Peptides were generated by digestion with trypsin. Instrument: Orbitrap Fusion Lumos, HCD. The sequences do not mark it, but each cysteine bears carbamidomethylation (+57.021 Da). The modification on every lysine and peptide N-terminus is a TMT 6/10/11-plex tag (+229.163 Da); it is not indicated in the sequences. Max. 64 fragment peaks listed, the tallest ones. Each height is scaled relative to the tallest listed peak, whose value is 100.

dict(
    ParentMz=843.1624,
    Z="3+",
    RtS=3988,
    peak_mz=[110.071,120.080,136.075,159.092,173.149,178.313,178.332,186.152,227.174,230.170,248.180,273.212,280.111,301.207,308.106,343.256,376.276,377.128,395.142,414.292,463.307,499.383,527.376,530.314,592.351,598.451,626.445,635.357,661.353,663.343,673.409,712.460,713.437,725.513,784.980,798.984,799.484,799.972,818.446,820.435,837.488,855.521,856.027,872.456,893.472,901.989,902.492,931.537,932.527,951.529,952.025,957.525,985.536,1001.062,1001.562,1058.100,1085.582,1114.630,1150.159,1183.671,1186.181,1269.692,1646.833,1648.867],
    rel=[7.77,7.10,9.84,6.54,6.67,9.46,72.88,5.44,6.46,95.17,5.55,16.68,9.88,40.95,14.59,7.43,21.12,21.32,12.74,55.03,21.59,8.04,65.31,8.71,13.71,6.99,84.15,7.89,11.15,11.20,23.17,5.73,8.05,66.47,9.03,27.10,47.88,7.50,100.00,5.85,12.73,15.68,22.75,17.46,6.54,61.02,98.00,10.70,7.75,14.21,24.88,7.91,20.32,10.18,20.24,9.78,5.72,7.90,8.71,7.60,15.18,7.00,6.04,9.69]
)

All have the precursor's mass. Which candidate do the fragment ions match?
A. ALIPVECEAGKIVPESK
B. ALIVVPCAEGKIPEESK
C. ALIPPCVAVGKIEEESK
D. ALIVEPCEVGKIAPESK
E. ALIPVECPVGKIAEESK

B
How many b and y ions does each candidate match? 8 for A, 16 for B, 7 for C, 9 for D and 7 for E.

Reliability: confident
Ions assigned:
227.174	int LI
230.170	whole tag
273.212	a1
301.207	b1
376.276	y1
414.292	b2
463.307	y2
499.383	a3
527.376	b3
592.351	y3
598.451	a4
626.445	b4
673.409	y8²⁺
725.513	b5
798.984	b11²⁺
799.484	b11²⁺+i
818.446	y5
837.488	prec-NH3³⁺
855.521	b12²⁺
856.027	b12²⁺+i
872.456	int PCAEGK
893.472	y12-NH3²⁺
901.989	y12²⁺
902.492	y12²⁺+i
931.537	y6
951.529	y13²⁺
952.025	y13²⁺+i
1001.062	y14²⁺
1001.562	y14²⁺+i